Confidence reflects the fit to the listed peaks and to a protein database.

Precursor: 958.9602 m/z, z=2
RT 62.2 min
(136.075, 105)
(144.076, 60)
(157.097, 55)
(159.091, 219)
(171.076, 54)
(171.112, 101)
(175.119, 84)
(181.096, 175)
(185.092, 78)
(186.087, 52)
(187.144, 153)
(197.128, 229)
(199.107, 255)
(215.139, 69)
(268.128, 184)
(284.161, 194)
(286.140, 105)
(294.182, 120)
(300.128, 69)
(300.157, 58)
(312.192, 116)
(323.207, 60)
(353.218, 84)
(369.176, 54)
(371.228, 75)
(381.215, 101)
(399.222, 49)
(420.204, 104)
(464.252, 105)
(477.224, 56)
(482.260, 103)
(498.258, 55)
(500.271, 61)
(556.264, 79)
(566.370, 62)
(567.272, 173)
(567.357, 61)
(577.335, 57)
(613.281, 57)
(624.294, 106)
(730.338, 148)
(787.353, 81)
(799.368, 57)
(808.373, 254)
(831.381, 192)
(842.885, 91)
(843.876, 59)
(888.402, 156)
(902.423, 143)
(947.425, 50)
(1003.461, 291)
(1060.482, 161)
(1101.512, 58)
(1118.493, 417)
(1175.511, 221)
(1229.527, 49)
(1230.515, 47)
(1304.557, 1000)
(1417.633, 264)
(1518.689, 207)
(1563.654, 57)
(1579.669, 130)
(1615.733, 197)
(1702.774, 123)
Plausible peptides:
1) [Carbamidomethyl]-LDSDQQHSLQAHPSTPV - 35%
Observed mass: 1915.906 Da
Peak identities: y2 215.139 | y5 500.271 | b1 171.112 | b2 286.140 | b12 1417.633 | b15 1702.774 | y2-H2O 197.128 | y5-H2O 482.260 | b2-H2O 268.128 | b15-H2O++ 842.885

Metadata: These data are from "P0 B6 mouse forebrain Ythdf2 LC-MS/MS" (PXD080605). In terms of species, the sample is from Mus musculus. The sample: strain: C57BL/6; material: forebrain; time: postnatal day 0; genotype: Mettl14 conditional knockout (Nestin-Cre); treatment: Ythdf2 antibody pull-down; extract: co-immunoprecipitation, in-gel digest. Enzymatic digestion was performed using trypsin. Run on Q Exactive Plus, fragmented with HCD.